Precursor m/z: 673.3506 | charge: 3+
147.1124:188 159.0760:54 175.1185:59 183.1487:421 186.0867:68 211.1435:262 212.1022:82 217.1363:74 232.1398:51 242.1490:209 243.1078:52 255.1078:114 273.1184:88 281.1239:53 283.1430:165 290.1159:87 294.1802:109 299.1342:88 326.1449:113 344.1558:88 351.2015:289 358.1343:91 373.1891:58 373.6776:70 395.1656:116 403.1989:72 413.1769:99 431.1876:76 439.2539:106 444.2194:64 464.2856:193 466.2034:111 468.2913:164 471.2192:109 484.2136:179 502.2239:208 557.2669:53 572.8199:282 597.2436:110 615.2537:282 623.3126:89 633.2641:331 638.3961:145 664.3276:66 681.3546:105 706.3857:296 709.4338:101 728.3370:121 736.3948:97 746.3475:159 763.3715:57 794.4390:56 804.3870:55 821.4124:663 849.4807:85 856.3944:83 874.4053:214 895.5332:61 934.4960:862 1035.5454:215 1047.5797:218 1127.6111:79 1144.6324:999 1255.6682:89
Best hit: AGGSASAMLQPLLDNQIGFK (prob. 0.99)
Modified residues: none
Mass error: -0.1 ppm
Bonds covered: 16 of 19
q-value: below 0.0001
Protein: Proteasome subunit beta (PSMB1, A0A671U3W2)
Taxon: Sparus aurata
Precursor neutral mass: 2017.030 Da
Order not shown by the fragments: A1-G3, N15-Q16
Assignments:
1144.63: y10
934.50: y8
821.41: y7
183.15: internal PL-CO
633.26: b8
706.39: y6
351.20: y3
572.82: y10++
615.25: b8-H2O
211.14: internal PL
1047.58: y9
874.41: b10
242.15: internal LQ
502.22: b7
464.29: y4
147.11: y1
484.21: b7-H2O
746.35: b9
728.34: b9-H2O
255.11: b4-H2O
326.14: b5-H2O
471.22: internal LDNQ
294.18: y2
439.25: internal PLLD
681.35: internal PLLDNQ
413.18: b6-H2O
358.13: internal DNQ
1255.67: y11-NH3
273.12: b4
344.16: b5
290.12: internal SAM
856.39: b10-H2O
1127.61: y10-NH3
431.19: b6
403.20: internal SAML
186.09: b3
373.19: internal MLQ
804.39: y7-NH3
159.08: internal SA
243.11: internal NQ

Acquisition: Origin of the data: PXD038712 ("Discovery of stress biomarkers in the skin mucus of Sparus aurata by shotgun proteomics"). Sample: Sparus aurata. The sample: material: skin mucus; treatment: hypoxia. The protease used was trypsin. Instrument for these spectra: Q Exactive.